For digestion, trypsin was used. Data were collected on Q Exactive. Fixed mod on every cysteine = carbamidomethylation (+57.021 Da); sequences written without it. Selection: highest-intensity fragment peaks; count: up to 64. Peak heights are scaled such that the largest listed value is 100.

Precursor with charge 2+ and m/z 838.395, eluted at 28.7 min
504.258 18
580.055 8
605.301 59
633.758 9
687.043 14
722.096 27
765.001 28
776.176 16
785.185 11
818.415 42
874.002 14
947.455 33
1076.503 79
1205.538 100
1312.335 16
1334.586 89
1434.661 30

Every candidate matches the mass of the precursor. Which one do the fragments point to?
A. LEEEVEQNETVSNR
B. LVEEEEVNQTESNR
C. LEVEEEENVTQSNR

Option C, LEVEEEENVTQSNR.

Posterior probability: 99%
Annotation: y4 504.258, y5 605.301, y7 818.415, y8 947.455, y9 1076.503, y10 1205.538, y11 1334.586